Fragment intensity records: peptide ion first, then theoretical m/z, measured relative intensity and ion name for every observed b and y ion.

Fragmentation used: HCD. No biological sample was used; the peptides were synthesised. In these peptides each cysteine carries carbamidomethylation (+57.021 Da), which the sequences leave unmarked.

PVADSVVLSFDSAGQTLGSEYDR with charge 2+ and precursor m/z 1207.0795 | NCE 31
175.12 298 y1
197.13 325 b2
268.17 293 b3
383.19 934 b4
453.21 204 y3
470.22 446 b5
569.29 494 b6
668.36 530 b7
669.28 59 y5
726.31 379 y6
781.45 72 b8
839.39 119 y7
868.48 66 b9
940.44 253 y8
1068.50 79 y9
1125.52 481 y10
1196.55 111 y11
1283.59 604 y12
1398.61 437 y13
1545.68 558 y14
1632.71 999 y15
1745.80 818 y16
1844.87 434 y17

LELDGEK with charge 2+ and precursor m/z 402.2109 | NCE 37
147.11 810 y1
243.13 307 b2
276.16 141 y2
333.18 968 y3
448.20 999 y4
561.29 338 y5
690.33 131 y6

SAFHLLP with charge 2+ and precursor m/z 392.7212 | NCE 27
116.07 999 y1
159.08 69 b2
222.11 4 b4^2
229.15 23 y2
278.65 19 b5^2
306.14 6 b3
335.19 5 b6^2
443.20 337 b4
479.30 6 y4
556.29 612 b5
626.37 15 y5
669.37 189 b6
697.40 3 y6

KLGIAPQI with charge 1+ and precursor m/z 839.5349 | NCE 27
260.16 42 y2
357.21 571 y3
412.29 116 b4
428.25 273 y4
483.33 999 b5
580.38 44 b6
598.36 37 y6
708.44 122 b7
711.44 39 y7

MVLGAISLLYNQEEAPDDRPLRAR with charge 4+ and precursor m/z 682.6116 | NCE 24
175.12 6 y1
231.12 553 b2
256.84 6 y6^3
295.18 7 y7^3
306.70 11 y5^2
344.20 89 b3
384.75 68 y6^2
389.55 6 y10^3
401.22 27 b4
442.26 111 y7^2
472.26 70 b5
475.58 4 y12^3
518.27 10 y13^3
548.30 33 y9^2
556.28 35 y14^3
583.82 41 y10^2
585.34 31 b6
610.63 86 y15^3
648.33 134 y16^3
648.34 134 y11^2
672.37 13 b7
686.02 82 y17^3
712.87 64 y12^2
715.03 253 y18^3
752.73 212 y19^3
776.41 99 y20^3
776.89 36 y13^2
785.46 15 b8
795.42 545 y21^3
828.10 45 b22^3
833.11 999 y22^3
833.92 52 y14^2
866.13 81 y23^3
883.52 6 y7
898.54 14 b9
915.45 85 y15^2
971.99 52 y16^2
1028.53 19 y17^2
1072.05 52 y18^2
1128.59 6 y19^2
1192.62 9 y21^2

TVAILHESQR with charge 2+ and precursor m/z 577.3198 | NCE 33
175.12 98 y1
201.12 615 b2
272.16 925 b3
303.18 30 y2
328.66 308 y5^2
385.20 270 y6^2
385.24 232 b4
390.21 190 y3
441.74 207 y7^2
477.26 763 y8^2
498.33 39 b5
519.25 371 y4
526.80 114 y9^2
635.39 36 b6
656.31 999 y5
764.43 29 b7
769.40 977 y6
851.46 7 b8
882.48 321 y7
953.52 820 y8
979.52 8 b9

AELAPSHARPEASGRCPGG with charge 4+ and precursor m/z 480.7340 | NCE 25
201.09 240 b2
230.11 13 y3
314.17 22 b3
451.21 66 y13^3
494.22 14 y10^2
512.58 999 y15^3
536.25 419 y16^3
564.27 7 b16^3
572.27 28 y11^2
573.95 533 y17^3
607.79 77 y12^2
616.96 131 y18^3
676.32 57 y13^2
690.30 8 y7
719.83 81 y14^2
761.34 12 y8
768.36 388 y15^2
803.88 39 y16^2
987.43 9 y10

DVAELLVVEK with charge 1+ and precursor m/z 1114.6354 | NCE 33
147.11 188 y1
215.10 109 b2
276.16 144 y2
286.14 188 b3
375.22 278 y3
415.18 736 b4
474.29 252 y4
528.27 999 b5
587.38 179 y5
641.35 861 b6
700.46 70 y6
740.42 383 b7
839.49 37 b8

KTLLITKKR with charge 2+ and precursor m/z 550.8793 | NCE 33
175.12 999 y1
230.15 131 b2
303.21 133 y2
343.23 64 b3
431.31 105 y3
436.31 236 y7^2
456.32 57 b4
486.83 246 y8^2
532.36 408 y4
569.40 94 b5
645.44 652 y5
798.54 68 b7
871.61 703 y7
972.66 707 y8